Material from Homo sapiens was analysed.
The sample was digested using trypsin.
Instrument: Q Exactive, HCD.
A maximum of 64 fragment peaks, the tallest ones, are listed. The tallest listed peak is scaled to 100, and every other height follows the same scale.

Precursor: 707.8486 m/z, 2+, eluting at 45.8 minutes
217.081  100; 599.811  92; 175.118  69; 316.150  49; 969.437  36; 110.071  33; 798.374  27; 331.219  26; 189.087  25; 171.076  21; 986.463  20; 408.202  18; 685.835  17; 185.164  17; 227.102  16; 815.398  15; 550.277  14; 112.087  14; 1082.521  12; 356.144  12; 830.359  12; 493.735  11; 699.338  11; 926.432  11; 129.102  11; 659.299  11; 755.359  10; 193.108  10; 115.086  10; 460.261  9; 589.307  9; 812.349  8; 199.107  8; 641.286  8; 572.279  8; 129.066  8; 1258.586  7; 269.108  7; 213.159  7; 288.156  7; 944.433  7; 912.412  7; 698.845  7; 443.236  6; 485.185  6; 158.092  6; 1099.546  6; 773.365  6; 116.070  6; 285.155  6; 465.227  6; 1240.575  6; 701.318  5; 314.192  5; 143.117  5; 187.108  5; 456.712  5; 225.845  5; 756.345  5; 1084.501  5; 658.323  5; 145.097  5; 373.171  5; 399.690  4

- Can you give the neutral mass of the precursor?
  Subtract 1.00728 from the m/z and multiply the result by 2: 1413.683 Da.

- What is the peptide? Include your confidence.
  TDVIGNPEEERR
Conf.: near certain, 99%
Lower-ranked matches: n/a

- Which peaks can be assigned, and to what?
  b2 217.081, y10++ 599.811, y1 175.118, b3 316.150, y8-NH3 969.437, y6-NH3 798.374, y2 331.219, a2 189.087, y8 986.463, y6++ 408.202, int VI-CO 185.164, int PE 227.102, y6 815.398, y9++ 550.277, imm(R-NH3) 112.087, y9-NH3 1082.521, int PEE 356.144, y8++ 493.735, p-NH3++ 699.338, y3 460.261, y4 589.307, int PE-CO 199.107, int PEEER 641.286, y4-NH3 572.279, int VI 213.159, a3 288.156, y7-NH3 912.412, p-H2O++ 698.845, y3-NH3 443.236, int PEEE 485.185, y1-NH3 158.092, y9 1099.546, int IGN 285.155, y7++ 465.227, b11 1240.575, y5-NH3 701.318, y2-NH3 314.192, y7-NH3++ 456.712, y6-NH3++ 399.690

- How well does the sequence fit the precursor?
  We calculate m/z 707.8497, so the error is -1.5 ppm.